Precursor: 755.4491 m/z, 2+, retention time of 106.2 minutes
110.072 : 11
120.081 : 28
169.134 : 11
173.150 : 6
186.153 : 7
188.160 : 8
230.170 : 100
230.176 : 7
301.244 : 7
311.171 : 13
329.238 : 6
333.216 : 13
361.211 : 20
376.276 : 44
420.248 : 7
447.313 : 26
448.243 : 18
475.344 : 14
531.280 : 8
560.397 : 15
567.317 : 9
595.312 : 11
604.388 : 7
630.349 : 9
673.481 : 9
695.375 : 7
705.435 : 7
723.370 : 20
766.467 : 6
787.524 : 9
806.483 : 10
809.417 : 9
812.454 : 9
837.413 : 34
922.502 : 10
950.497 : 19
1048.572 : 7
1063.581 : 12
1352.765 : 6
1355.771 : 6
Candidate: (+229.16)-MSFQNLLAK(+229.16)
Confidence: confident, 99%
Modified residues: a TMT 6/10/11-plex tag on the N-terminus and a TMT 6/10/11-plex tag on K9
Molecular formula: C63[13C]8H118N14[15N]2O17S
Precursor mass error: +3.0 ppm
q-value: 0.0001
From protein: AP-3 complex subunit delta-1 (AP3D1, O14617)
Taxon: Homo sapiens
Neutral mass: 1508.884 Da
What each peak is:
* 376.276 = y1
* 447.313 = y2
* 560.397 = y3
* 673.481 = y4
* 787.524 = y5
* 361.211 = b1
* 448.243 = b2
* 595.312 = b3
* 723.370 = b4
* 837.413 = b5
* 950.497 = b6
* 1063.581 = b7
* 333.216 = a1
* 420.248 = a2
* 567.317 = a3
* 695.375 = a4
* 809.417 = a5
* 922.502 = a6
* 120.081 = imm. F
* 230.170 = tag ion

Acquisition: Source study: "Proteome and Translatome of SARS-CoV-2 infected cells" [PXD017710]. Sample species: Homo sapiens. Conditions of this sample: run type: fraction series; material: cells; fraction: 8. Protease: trypsin. Instrument = Q Exactive HF; fragmentation = HCD.